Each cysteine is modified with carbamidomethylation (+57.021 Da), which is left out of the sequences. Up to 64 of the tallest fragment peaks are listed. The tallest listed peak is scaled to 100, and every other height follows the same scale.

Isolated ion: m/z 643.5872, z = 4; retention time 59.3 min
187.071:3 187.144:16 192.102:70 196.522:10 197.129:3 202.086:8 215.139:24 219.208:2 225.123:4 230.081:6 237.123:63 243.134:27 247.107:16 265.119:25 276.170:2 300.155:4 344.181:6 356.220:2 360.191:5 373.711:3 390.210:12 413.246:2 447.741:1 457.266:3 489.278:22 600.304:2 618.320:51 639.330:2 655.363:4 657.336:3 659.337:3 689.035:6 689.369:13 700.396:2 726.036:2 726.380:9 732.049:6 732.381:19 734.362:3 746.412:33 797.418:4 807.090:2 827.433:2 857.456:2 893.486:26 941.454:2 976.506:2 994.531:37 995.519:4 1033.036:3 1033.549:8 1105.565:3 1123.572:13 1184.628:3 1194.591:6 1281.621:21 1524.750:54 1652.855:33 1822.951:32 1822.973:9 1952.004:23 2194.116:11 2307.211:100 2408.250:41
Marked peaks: 390.210 (y3), 489.278 (y4), 618.320 (y5), 746.412 (y6), 373.711 (y6²⁺), 893.486 (y7), 994.531 (y8), 1123.572 (y9), 1194.591 (y10), 1281.621 (y11), 734.362 (y13²⁺), 1524.750 (y14), 1652.855 (y15), 1822.973 (y17), 1952.004 (y18), 976.506 (y18²⁺), 1033.036 (y19²⁺), 689.035 (y19³⁺), 2194.116 (y20), 732.049 (y20³⁺), 2307.211 (y21), 2408.250 (y22), 265.119 (b2), 689.369 (b13²⁺), 600.304 (y5-H2O), 1105.565 (y9-H2O), 247.107 (b2-H2O), 360.191 (b3-H2O), 237.123 (a2), 639.330 (prec-NH3⁴⁺), 187.071 (int. EG), 187.144 (int. TL-CO), 197.129 (int. TL-H2O), 215.139 (int. TL), 225.123 (int. LE-H2O), 243.134 (int. LE), 276.170 (int. FK), 300.155 (int. LEG), 344.181 (int. TLE), 356.220 (int. LEL), 457.266 (int. TLEL)
Candidates, best first:
1) YTLELEGLKGSVSAETFKEVSQR - 99%
Error: -1.2 ppm; Protein: 60S ribosomal protein L27 (SMACR_02509, A0A8S8ZN93); Position in protein: 84-106; Order not fixed by the main ion series: G7-L8, S11-V12, S21-R23

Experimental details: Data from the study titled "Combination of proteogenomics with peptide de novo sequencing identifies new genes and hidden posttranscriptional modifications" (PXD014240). Taxonomy: Sordaria macrospora. Sample conditions: strain: R19027 (wild type); genotype: wild type; genome: PRJNA391581; material: mycelium; time: 7 days; medium: BMM liquid medium; method: trypsin digestion, pH 8. Digestion of the proteins employed trypsin.